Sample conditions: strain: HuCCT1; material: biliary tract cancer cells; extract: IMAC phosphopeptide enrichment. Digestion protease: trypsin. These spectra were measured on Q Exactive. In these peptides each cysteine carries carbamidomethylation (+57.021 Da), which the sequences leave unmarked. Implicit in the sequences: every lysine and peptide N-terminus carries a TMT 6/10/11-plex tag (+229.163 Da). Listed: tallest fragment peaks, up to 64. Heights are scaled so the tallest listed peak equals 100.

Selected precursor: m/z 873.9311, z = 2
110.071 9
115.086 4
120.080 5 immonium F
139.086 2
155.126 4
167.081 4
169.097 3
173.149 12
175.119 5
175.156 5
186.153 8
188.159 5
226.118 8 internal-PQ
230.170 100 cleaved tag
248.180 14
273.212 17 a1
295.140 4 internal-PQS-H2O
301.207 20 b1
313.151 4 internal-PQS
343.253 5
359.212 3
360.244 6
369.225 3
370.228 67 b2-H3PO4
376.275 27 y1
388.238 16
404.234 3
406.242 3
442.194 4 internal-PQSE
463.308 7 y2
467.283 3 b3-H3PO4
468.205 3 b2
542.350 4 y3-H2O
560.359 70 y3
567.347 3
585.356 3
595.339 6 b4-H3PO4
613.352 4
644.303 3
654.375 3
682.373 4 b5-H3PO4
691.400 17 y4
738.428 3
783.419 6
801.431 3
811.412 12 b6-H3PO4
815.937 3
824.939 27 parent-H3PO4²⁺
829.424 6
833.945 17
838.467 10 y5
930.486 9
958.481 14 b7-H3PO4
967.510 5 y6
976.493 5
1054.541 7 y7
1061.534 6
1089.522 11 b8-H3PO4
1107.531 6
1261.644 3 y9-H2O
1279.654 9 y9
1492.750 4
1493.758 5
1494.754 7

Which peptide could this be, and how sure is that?
AS[+79.9663]PQSEFMPSK
Certainty: very strong, 99%
Alternative assignments: none

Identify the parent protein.
Anillin (ANLN, Q9NQW6), residues 791 to 801.